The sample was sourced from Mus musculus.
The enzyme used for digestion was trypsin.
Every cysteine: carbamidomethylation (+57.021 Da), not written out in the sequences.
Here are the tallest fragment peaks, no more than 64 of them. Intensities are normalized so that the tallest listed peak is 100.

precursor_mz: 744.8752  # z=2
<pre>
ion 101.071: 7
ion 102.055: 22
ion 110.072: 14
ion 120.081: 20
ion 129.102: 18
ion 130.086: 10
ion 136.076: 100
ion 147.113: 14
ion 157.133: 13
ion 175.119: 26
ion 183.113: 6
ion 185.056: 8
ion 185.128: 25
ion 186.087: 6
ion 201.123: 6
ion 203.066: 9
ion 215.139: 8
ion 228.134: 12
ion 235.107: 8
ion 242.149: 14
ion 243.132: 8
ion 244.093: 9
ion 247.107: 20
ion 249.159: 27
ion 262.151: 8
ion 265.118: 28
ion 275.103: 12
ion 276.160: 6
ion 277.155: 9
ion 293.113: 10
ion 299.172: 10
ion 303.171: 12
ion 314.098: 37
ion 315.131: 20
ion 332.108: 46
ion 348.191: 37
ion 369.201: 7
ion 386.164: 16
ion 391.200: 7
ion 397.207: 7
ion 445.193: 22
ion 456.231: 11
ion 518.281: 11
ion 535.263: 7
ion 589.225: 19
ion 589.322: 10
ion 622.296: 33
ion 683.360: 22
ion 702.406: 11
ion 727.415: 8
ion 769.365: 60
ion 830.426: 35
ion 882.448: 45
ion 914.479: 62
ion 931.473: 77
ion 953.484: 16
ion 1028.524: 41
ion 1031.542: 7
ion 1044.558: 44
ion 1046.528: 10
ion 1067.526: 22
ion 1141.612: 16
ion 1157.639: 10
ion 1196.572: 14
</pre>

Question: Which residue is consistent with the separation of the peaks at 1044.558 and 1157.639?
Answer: The spacing comes out at 113.081. That corresponds to leucine or isoleucine (L/I), residue mass 113.084.

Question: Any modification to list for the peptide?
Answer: None.

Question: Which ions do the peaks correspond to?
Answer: y1 at 175.119, y3 at 369.201, y4 at 456.231, y6 at 683.360, y7 at 830.426, y8 at 931.473, y9 at 1044.558, y10 at 1157.639, b2 at 203.066, b3 at 332.108, b4 at 445.193, b2-H2O at 185.056, b3-H2O at 314.098, imm. E at 102.055, imm. H at 110.072, imm. F at 120.081

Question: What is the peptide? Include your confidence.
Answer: DSELLTFNLSGHR
Match confidence: secure, 99%
Competing matches: n/a